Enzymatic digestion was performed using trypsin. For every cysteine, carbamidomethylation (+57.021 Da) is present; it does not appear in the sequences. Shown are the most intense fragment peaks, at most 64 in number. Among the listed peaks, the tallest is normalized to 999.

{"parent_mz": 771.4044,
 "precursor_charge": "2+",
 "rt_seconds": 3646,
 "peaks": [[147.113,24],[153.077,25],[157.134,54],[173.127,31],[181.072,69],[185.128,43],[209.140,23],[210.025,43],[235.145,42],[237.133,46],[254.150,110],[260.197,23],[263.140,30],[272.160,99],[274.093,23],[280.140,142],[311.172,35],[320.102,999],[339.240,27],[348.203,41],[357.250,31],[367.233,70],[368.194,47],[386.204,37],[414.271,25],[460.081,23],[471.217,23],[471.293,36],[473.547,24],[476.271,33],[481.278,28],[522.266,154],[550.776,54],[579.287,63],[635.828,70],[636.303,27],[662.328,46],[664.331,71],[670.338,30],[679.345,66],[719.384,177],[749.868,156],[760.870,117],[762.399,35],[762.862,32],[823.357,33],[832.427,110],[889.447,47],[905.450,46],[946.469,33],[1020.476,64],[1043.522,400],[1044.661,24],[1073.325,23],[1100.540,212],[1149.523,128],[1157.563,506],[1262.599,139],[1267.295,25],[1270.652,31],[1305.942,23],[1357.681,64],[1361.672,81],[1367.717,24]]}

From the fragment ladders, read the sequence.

The 2+ precursor ion, m/z 771.4044, has neutral mass 1540.794 Da.

The y series goes from the C-terminus, and its starting value is water plus a proton (19.018):
y1 147.113: +128.095 = K
y2 260.197: +113.084 = L/I
y4 476.271: +216.074 = perhaps D + T, or E + S (order unknown)
y5 636.303: +160.032 = C(+57.02)
y7 832.427: +196.124 = perhaps P + V (order unknown)
y8 889.447: +57.020 = G
y9 946.469: +57.022 = G
y10 1043.522: +97.053 = P
y11 1100.540: +57.018 = G
y12 1157.563: +57.023 = G
y13 1270.652: +113.089 = L/I
y14 1357.681: +87.029 = S
From the final y ion to the whole peptide (MH+): 184.12 = perhaps A + L/I (order unknown)

b series, reading in from the N-terminus, initial value a proton (1.007):
b2 185.128: +184.121 = perhaps A + L/I (order unknown)
b3 272.160: +87.032 = S

Partial sequence: <gap 184.121>SLGGPGG<gap 196.124>C<gap 216.074>LK. Read L as L or I.

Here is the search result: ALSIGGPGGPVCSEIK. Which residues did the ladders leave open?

AL accounts for the 184.121 gap (calc. 184.121).
PV accounts for the 196.124 gap (calc. 196.121).
SE accounts for the 216.074 gap (calc. 216.075).
The whole peptide comes to 1540.792 Da, against 1540.794 measured.

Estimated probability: 99%
Ions assigned: {"y1": 147.11, "y2": 260.20, "y4": 476.27, "y5": 636.30, "y7": 832.43, "y8": 889.45, "y9": 946.47, "y10": 1043.52, "y10^2": 522.27, "y11": 1100.54, "y11^2": 550.78, "y12": 1157.56, "y12^2": 579.29, "y13": 1270.65, "y13^2": 635.83, "y14": 1357.68, "y14^2": 679.35, "b2": 185.13, "b3": 272.16, "y14-18^2": 670.34, "b3-18": 254.15, "b4-18": 367.23, "b6-18": 481.28, "a2": 157.13, "parent-18^2": 762.40, "int GGPV": 311.17}